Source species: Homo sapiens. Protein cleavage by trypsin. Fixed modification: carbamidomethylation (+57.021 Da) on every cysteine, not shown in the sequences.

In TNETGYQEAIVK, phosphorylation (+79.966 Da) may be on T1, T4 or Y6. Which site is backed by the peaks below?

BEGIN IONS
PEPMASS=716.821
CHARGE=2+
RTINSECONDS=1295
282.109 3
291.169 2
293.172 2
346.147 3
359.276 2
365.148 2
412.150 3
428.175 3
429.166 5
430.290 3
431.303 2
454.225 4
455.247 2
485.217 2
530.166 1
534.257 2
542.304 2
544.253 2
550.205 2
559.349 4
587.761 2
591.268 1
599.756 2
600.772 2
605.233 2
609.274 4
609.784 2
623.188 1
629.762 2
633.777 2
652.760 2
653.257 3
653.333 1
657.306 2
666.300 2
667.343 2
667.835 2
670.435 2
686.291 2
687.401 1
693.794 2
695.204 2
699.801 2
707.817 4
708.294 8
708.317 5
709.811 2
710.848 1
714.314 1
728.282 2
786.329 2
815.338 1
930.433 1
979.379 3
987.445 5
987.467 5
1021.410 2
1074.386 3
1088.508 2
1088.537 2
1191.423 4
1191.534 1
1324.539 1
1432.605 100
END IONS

It is Y6, and not T4, that fits y7 at 930.433 and y8 at 987.445. The signal assigned to y10^2 at 609.274, y11^2 at 666.300 and y8 at 987.445 is compatible with Y6 and not with T1. Answer: Y6 (TNETGY[+79.9663]QEAIVK).

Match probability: 0.99
Labelled peaks: {"y8": 987.445, "parent-NH3^2": 708.317, "b4-NH3": 429.166, "y5": 559.349, "y10^2": 609.274, "parent-H2O^2": 707.817, "b9": 1074.386, "b4-H2O": 428.175, "y8-H2O^2": 485.217, "y11^2": 666.300, "parent-H3PO4^2": 667.835, "y10-NH3^2": 600.772, "y9": 1088.508, "y6": 687.401, "y7": 930.433}